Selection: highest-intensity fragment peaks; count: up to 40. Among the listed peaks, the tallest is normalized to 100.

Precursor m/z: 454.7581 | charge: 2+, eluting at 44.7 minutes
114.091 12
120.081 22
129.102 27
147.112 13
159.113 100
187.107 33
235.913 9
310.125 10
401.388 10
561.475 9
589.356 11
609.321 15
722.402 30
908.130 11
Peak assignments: 120.08: imm(F); 129.10: y1-H2O; 147.11: y1; 159.11: a2; 187.11: b2; 609.32: y5; 722.40: y6
Putative peptide: SVLDSFLK
Estimated probability: 90%
Other candidates: nothing close
Elemental formula: C42H69N9O13; Error: +0.2 ppm; Taxon: Homo sapiens; Precursor neutral mass: 907.502 Da; Order not fixed by the main ion series: S1-V2, D4-L7

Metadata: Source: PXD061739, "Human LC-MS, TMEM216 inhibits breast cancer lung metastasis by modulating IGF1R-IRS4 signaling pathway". The material is from Homo sapiens. The study examines how TMEM216 restrains breast cancer lung metastasis through IGF1R-IRS4 signaling. To find TMEM216-associated proteins, Flag-tagged TMEM216 was expressed in 293FT cells, affinity-purified, and the eluate was resolved by SDS-PAGE and analyzed by mass spectrometry. Only a single run is deposited. Experimental condition: strain: 293FT; material: cells; genotype: Flag-TMEM216 expression; treatment: Flag pull-down, bait TMEM216; extract: anti-Flag affinity eluate, SDS-PAGE gel band. Protein cleavage by trypsin. The instrument in this experiment was Q Exactive; ions were fragmented by HCD.